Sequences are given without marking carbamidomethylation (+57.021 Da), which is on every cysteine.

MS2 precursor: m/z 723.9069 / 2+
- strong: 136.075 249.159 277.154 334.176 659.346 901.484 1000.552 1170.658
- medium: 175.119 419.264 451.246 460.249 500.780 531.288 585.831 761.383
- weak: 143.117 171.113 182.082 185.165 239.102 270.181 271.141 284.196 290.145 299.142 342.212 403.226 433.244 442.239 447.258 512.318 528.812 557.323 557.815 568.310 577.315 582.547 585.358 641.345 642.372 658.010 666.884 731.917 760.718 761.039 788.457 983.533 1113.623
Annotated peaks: imm. Y 136.08, internal IG-CO 143.12, internal IG 171.11, y1 175.12, a2 249.16, internal GIV 270.18, b2 277.15, internal IGI 284.20, y2 290.15, b3 334.18, internal VK(+114.04) 342.21, y3 403.23, a4 419.26, y4-H2O 442.24, b4 447.26, y7²⁺ 451.25, y4 460.25, y8²⁺ 500.78, internal GIVK(+114.04) 512.32, y5 531.29, y9²⁺ 557.32, y10-NH3²⁺ 577.32, y10²⁺ 585.83, y11²⁺ 642.37, y6 659.35, b6 788.46, y7 901.48, y8-NH3 983.53, y8 1000.55, y9 1113.62, y10 1170.66
Proposed sequence: YIGIVK(+114.04)QAGLDR [99%]
Modifications: a diglycine remnant of ubiquitin on K6; Cleavages seen: 11 of 11; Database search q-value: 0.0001; Protein's organism: Mus musculus

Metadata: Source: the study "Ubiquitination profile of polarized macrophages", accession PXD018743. Sample species: Mus musculus. Recorded for this sample: material: macrophages; treatment: vehicle (PBS); extract: K-ε-GG ubiquitin remnant peptide enrichment. Digestion: trypsin. Fragmentation by HCD; spectra measured on Q Exactive.